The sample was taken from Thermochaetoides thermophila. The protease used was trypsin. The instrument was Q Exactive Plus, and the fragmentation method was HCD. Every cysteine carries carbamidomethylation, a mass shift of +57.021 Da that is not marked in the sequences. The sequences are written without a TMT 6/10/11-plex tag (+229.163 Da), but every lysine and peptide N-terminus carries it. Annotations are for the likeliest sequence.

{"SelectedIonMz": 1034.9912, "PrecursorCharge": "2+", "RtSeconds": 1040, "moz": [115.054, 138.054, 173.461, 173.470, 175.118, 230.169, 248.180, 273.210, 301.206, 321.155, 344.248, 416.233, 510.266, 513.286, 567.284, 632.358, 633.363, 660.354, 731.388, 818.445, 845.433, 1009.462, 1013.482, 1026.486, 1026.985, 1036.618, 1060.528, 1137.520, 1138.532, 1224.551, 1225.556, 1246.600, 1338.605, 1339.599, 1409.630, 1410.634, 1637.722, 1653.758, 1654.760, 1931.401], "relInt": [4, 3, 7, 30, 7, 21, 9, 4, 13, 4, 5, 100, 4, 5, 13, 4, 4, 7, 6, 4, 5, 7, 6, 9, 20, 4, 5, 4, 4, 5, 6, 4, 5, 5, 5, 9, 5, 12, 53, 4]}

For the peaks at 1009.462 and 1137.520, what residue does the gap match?
They sit 128.058 apart, and that matches glutamine (Q) (residue mass 128.059).

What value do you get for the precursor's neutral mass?
The m/z less the proton mass (1.00728), all multiplied by 2, is 2067.968 Da.

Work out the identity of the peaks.
| m/z | ion |
|---|---|
| 175.12 | y1 +R |
| 510.27 | y4 +ATY |
| 567.28 | y5 +G |
| 1009.46 | y10 |
| 1137.52 | y11 +Q |
| 1224.55 | y12 +S |
| 1338.61 | y13 +N |
| 1409.63 | y14 +A |
| 1653.76 | y16 +PF |
| 301.21 | b1 +A |
| 416.23 | b2 +D |
| 513.29 | b3 +P |
| 660.35 | b4 +F |
| 731.39 | b5 +A |
| 845.43 | b6 +N |
| 1060.53 | b8 +SQ |
| 321.16 | y2-NH3 |
| 273.21 | a1 |
| 632.36 | a4 |
| 1026.49 | prec-NH3^2 |
| 230.17 | tag ion |
| 1026.99 | prec-NH3^2 13C |
| 1138.53 | y11 13C |
| 1225.56 | y12 13C |
| 1339.60 | y13 13C |
| 1410.63 | y14 13C |

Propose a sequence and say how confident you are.
1. ADPFANSQGGAQEGATYR (confidence 99%)

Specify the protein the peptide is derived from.
TOG domain-containing protein (CTHT_0003510, G0RZM7, Chaetomium thermophilum), residues 144 to 161.

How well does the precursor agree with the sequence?
That is an error of -6.5 ppm, since the calculated m/z is 1034.9979.

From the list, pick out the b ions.
b1, b2, b3, b4, b5, b6 and b8.